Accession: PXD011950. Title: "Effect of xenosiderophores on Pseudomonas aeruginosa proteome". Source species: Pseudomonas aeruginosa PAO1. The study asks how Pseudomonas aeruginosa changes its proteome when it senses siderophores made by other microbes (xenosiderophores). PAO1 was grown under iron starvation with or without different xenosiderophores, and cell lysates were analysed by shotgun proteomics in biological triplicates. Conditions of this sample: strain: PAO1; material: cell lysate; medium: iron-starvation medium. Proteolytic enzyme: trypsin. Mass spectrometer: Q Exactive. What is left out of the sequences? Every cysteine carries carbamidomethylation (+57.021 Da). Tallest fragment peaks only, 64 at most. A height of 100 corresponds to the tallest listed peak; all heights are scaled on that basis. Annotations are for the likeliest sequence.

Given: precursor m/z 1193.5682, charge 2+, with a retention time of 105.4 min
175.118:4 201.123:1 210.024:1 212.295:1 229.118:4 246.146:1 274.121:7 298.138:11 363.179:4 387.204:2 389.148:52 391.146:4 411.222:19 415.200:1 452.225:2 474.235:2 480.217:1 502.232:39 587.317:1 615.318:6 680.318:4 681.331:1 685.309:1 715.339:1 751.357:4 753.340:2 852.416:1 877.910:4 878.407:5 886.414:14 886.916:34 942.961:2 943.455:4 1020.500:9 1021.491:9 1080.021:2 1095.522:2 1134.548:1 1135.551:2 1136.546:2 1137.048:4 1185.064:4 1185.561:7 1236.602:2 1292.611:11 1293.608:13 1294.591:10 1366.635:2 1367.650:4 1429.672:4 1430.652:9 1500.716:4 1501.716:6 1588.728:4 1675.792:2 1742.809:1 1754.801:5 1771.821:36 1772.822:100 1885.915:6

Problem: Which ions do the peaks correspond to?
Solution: 175.118 [y1], 363.179 [y3], 680.318 [y6], 751.357 [y7], 852.416 [y8], 1020.500 [y10], 1134.548 [y11], 1292.611 [y13], 1429.672 [y14], 715.339 [y14(2+)], 1500.716 [y15], 1771.821 [y18], 886.414 [y18(2+)], 942.961 [y19(2+)], 229.118 [b2], 389.148 [b3], 502.232 [b4], 615.318 [b5], 1366.635 [b13], 1754.801 [y18-NH3], 877.910 [y18-NH3(2+)], 201.123 [a2], 474.235 [a4], 1185.064 [parent-NH3(2+)], 274.121 [int(IC)], 387.204 [int(ICL)], 480.217 [int(PSSAH)], 878.407 [y18-NH3(2+) isotope], 1185.561 [parent-NH3(2+) isotope], 1293.608 [y13 isotope], 1501.716 [y15 isotope]

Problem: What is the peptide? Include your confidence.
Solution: DICLIPSSAHGTNPATASMVGMR
Probability: 99%

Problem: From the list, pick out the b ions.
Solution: b2, b3, b4, b5 and b13.

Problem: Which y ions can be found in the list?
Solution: y1, y3, y6, y7, y8, y10, y11, y13, y14, y15, y18 and y19.

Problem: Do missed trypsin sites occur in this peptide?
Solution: No site was missed.

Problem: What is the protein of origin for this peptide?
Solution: Glycine dehydrogenase (decarboxylating) 1 (gcvP1, Q9I137), residues 599 to 621.